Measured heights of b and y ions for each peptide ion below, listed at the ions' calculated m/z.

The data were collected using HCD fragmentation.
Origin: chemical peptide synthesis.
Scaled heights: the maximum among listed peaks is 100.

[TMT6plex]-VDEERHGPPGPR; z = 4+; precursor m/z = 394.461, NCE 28
m/z=175.119; h=3; assignment=y1
m/z=213.627; h=1; assignment=y4(2+)
m/z=262.153; h=7; assignment=y5(2+)
m/z=272.172; h=4; assignment=y2
m/z=290.664; h=1; assignment=y6(2+)
m/z=329.193; h=11; assignment=y3
m/z=329.239; h=2; assignment=b1
m/z=332.508; h=22; assignment=b6(3+)
m/z=334.846; h=6; assignment=y9(3+)
m/z=351.516; h=19; assignment=b7(3+)
m/z=377.860; h=4; assignment=y10(3+)
m/z=383.867; h=10; assignment=b8(3+)
m/z=426.246; h=76; assignment=y4
m/z=429.730; h=9; assignment=b5(2+)
m/z=435.225; h=3; assignment=b10(3+)
m/z=437.244; h=1; assignment=y8(2+)
m/z=444.266; h=8; assignment=b2
m/z=498.259; h=8; assignment=b6(2+)
m/z=501.765; h=2; assignment=y9(2+)
m/z=523.299; h=4; assignment=y5
m/z=526.770; h=100; assignment=b7(2+)
m/z=573.308; h=6; assignment=b3
m/z=575.296; h=1; assignment=b8(2+)
m/z=702.351; h=1; assignment=b4
m/z=858.452; h=1; assignment=b5

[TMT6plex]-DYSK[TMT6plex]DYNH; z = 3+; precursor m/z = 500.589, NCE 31
m/z=156.077; h=45; assignment=y1
m/z=270.120; h=6; assignment=y2
m/z=345.197; h=4; assignment=b1
m/z=433.183; h=5; assignment=y3
m/z=476.779; h=9; assignment=b4(2+)
m/z=508.260; h=3; assignment=b2
m/z=534.292; h=80; assignment=b5(2+)
m/z=578.285; h=2; assignment=y7(2+)
m/z=595.292; h=2; assignment=b3
m/z=615.824; h=26; assignment=b6(2+)
m/z=672.845; h=100; assignment=b7(2+)

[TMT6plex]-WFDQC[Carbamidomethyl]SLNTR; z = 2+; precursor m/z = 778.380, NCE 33
m/z=175.119; h=26; assignment=y1
m/z=276.167; h=8; assignment=y2
m/z=390.210; h=5; assignment=y3
m/z=416.250; h=42; assignment=b1
m/z=503.294; h=3; assignment=y4
m/z=563.318; h=14; assignment=b2
m/z=590.326; h=7; assignment=y5
m/z=678.345; h=100; assignment=b3
m/z=750.356; h=7; assignment=y6
m/z=806.403; h=15; assignment=b4
m/z=878.415; h=88; assignment=y7
m/z=966.434; h=11; assignment=b5
m/z=993.442; h=15; assignment=y8
m/z=1053.466; h=11; assignment=b6
m/z=1140.510; h=34; assignment=y9
m/z=1166.550; h=11; assignment=b7
m/z=1280.593; h=3; assignment=b8
m/z=1381.641; h=5; assignment=b9

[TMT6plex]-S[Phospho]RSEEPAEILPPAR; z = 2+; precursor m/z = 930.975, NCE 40
m/z=175.119; h=81; assignment=y1
m/z=246.156; h=4; assignment=y2
m/z=343.209; h=15; assignment=y3
m/z=398.240; h=5; assignment=y7(2+)
m/z=440.262; h=100; assignment=y4
m/z=482.285; h=1; assignment=y9(2+)
m/z=553.346; h=15; assignment=y5
m/z=598.263; h=3; assignment=b8(2+)
m/z=666.430; h=26; assignment=y6
m/z=732.894; h=3; assignment=y13(2+)
m/z=866.509; h=4; assignment=y8
m/z=963.562; h=52; assignment=y9
m/z=1092.605; h=12; assignment=y10
m/z=1221.647; h=5; assignment=y11
m/z=1308.679; h=14; assignment=y12

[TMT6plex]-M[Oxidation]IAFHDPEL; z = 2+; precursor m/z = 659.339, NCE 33
m/z=132.102; h=2; assignment=y1
m/z=261.145; h=8; assignment=y2
m/z=358.197; h=100; assignment=y3
m/z=423.231; h=16; assignment=b5(2+)
m/z=473.224; h=15; assignment=y4
m/z=480.744; h=98; assignment=b6(2+)
m/z=490.290; h=7; assignment=b2
m/z=529.271; h=6; assignment=b7(2+)
m/z=561.327; h=23; assignment=b3
m/z=593.792; h=24; assignment=b8(2+)
m/z=610.283; h=4; assignment=y5
m/z=708.395; h=39; assignment=b4
m/z=845.454; h=11; assignment=b5
m/z=960.481; h=34; assignment=b6

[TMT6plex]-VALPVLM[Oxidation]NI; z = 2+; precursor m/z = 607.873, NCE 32
m/z=132.102; h=2; assignment=y1
m/z=246.145; h=17; assignment=y2
m/z=329.239; h=5; assignment=b1
m/z=393.180; h=11; assignment=y3
m/z=400.276; h=13; assignment=b2
m/z=506.264; h=3; assignment=y4
m/z=513.360; h=66; assignment=b3
m/z=610.413; h=7; assignment=b4
m/z=702.385; h=3; assignment=y6
m/z=709.481; h=100; assignment=b5
m/z=822.565; h=48; assignment=b6
m/z=969.600; h=10; assignment=b7

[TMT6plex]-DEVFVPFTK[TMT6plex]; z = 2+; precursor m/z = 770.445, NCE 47
m/z=345.197; h=61; assignment=b1
m/z=376.276; h=22; assignment=y1
m/z=474.240; h=100; assignment=b2
m/z=477.323; h=17; assignment=y2
m/z=573.308; h=54; assignment=b3
m/z=624.392; h=6; assignment=y3
m/z=720.377; h=30; assignment=b4
m/z=721.445; h=19; assignment=y4
m/z=819.445; h=4; assignment=b5
m/z=820.513; h=2; assignment=y5

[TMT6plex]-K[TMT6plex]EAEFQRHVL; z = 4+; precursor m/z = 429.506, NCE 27
m/z=132.102; h=6; assignment=y1
m/z=231.170; h=5; assignment=y2
m/z=358.739; h=3; assignment=b2(2+)
m/z=394.258; h=4; assignment=b3(2+)
m/z=400.232; h=5; assignment=y6(2+)
m/z=449.931; h=17; assignment=b7(3+)
m/z=458.779; h=14; assignment=b4(2+)
m/z=495.617; h=100; assignment=b8(3+)
m/z=524.330; h=2; assignment=y4
m/z=528.640; h=30; assignment=b9(3+)
m/z=532.313; h=3; assignment=b5(2+)
m/z=596.342; h=2; assignment=b6(2+)
m/z=652.389; h=2; assignment=y5
m/z=674.393; h=11; assignment=b7(2+)
m/z=742.922; h=1; assignment=b8(2+)